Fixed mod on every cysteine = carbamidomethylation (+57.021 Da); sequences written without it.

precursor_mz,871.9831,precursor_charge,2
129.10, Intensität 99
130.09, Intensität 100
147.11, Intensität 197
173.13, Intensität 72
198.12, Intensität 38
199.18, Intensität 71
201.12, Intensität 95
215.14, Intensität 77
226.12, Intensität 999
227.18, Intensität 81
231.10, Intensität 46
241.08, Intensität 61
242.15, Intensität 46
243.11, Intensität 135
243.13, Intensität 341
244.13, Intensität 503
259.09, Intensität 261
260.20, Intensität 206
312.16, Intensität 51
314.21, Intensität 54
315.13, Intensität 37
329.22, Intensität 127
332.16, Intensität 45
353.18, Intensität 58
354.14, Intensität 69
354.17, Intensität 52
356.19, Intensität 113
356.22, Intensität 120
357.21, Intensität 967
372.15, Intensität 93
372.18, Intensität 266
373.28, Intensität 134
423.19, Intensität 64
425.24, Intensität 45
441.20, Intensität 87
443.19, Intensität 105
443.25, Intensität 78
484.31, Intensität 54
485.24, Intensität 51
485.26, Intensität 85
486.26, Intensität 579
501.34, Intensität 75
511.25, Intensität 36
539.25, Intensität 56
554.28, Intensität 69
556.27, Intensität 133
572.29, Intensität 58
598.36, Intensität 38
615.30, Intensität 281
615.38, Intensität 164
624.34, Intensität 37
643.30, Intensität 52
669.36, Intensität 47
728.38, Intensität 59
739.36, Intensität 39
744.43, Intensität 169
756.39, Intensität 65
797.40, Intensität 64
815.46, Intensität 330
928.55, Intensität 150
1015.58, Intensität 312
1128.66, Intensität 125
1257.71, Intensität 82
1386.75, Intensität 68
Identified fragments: 147.11 = y1 +K, 260.20 = y2 +L, 373.28 = y3 +L, 501.34 = y4 +Q, 615.38 = y5 +N, 744.43 = y6 +E, 815.46 = y7 +A, 928.55 = y8 +L, 1015.58 = y9 +S, 1128.66 = y10 +L, 1257.71 = y11 +E, 1386.75 = y12 +E, 244.13 = b2 +(carb)-SL, 357.21 = b3 +L, 486.26 = b4 +E, 615.30 = b5 +E, 728.38 = b6 +L, 129.10 = y1-H2O, 130.09 = y1-NH3, 484.31 = y4-NH3, 598.36 = y5-NH3, 226.12 = b2-H2O, 797.40 = b7-H2O, 329.22 = a3, 173.13 = int(LS-CO), 199.18 = int(LL-CO), 201.12 = int(LS), 215.14 = int(LE-CO), 227.18 = int(LL), 231.10 = int(EE-CO), 241.08 = int(EE-H2O), 242.15 = int(QL), 243.11 = int(NQ), 243.13 = int(LE), 259.09 = int(EE), 314.21 = int(LSL), 315.13 = int(AEN), 354.14 = int(ENQ-H2O), 354.17 = int(LEE-H2O), 356.19 = int(NQL), 356.22 = int(LLE), 372.15 = int(ENQ), 372.18 = int(LEE), 443.19 = int(AENQ), 443.25 = int(ELSL), 485.24 = int(ENQL), 485.26 = int(LLEE)
Peptide candidates:
1. (carb)-SLLEELSLAENQLLK - 99%
PTMs: carbamylation on the N-terminus
Chemical formula: C76H131N19O27
Precursor error: +3.1 ppm
Neutral mass: 1741.952 Da

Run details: Derived from Homo sapiens. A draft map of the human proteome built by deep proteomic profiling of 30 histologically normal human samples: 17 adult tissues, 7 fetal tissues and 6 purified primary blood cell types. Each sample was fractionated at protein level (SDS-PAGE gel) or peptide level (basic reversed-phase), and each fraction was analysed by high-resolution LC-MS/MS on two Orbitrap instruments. The sample: clinical group: histologically normal; time: fetal; material: placenta; extract: basic reversed-phase peptide fractionation; method: basic reversed-phase fractionation, LTQ Orbitrap Elite; fraction: 14. The peptide ions were fragmented by HCD.